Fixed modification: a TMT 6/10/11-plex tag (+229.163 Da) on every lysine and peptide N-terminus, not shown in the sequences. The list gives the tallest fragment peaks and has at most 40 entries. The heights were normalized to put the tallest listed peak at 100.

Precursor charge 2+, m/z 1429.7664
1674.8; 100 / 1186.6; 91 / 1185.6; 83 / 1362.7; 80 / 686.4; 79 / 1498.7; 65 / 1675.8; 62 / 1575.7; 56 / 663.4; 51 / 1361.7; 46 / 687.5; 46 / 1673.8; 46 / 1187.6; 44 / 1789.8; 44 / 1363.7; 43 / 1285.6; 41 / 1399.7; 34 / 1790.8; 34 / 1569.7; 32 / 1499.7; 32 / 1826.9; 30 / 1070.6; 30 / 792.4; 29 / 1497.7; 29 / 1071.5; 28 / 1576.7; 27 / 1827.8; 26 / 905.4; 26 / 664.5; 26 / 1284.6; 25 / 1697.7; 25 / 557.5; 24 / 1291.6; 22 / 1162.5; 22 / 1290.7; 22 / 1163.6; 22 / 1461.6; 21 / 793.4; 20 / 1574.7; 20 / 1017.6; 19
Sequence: ITLEGPTEDVNVAQEQIEGMVK
Confidence: high, 99%
Chemical formula: C118[13C]8H210N28[15N]2O42S | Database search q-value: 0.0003 | Protein's organism: Homo sapiens | Observed mass: 2857.518 Da
Marked peaks: 557.5 -> b3, 663.4 -> y4, 664.5 -> y4 isotope, 686.4 -> b4, 687.5 -> b4 isotope, 792.4 -> y5, 905.4 -> y6, 1070.6 -> b8, 1162.5 -> y8, 1185.6 -> b9, 1284.6 -> b10, 1290.7 -> y9, 1291.6 -> y9 isotope, 1361.7 -> y10, 1497.7 -> b12, 1574.7 -> y12, 1673.8 -> y13

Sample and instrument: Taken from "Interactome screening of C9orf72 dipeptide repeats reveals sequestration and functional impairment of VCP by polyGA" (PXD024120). Derived from Homo sapiens. Sample details: strain: HEK293T; material: cells; extract: streptavidin pull-down of biotinylated proteins; mixed conditions: BioID2 alone, BioID2-polyGP, -polyGA, -polyPA, -polyGR, -polyPR, pools. The protein sample was treated with trypsin for digestion. MS/MS on Orbitrap Fusion Lumos, fragmentation by CID. MS2 resolution: low (0.5 m/z tolerance).